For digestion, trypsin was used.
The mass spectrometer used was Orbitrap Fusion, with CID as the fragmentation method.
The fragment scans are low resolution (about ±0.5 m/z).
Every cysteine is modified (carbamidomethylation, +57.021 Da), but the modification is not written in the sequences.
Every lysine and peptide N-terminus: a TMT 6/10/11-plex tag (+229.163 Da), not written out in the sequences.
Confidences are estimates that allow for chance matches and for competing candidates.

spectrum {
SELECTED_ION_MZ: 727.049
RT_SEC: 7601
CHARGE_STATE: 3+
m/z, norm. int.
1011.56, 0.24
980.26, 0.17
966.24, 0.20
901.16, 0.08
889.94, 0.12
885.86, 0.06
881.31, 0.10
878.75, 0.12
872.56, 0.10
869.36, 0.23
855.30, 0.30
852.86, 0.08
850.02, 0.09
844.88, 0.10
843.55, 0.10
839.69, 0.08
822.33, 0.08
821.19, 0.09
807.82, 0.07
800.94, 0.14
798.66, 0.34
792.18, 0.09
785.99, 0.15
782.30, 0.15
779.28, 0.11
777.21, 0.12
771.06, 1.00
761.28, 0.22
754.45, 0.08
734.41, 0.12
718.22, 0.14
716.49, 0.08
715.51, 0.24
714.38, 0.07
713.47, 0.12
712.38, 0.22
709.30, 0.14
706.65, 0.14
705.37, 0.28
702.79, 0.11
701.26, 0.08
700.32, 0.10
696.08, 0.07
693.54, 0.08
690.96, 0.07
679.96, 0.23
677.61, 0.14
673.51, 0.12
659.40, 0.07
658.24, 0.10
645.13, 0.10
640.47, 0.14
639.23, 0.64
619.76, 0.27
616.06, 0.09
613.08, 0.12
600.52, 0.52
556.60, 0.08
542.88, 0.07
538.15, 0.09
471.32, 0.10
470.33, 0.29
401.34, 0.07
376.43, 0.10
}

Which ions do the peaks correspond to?
* 771.06 = b12 2+
* 639.23 = y5
* 600.52 = b9 2+
* 712.38 = b5
* 613.08 = y10 2+ or y16 3+
* 734.41 = y12 2+
* 754.45 = y6
* 542.88 = b8 2+

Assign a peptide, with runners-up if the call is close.
1) LGNPTRSEDLLDYGPFR (99%)

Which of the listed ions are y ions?
y5, y6 and y12.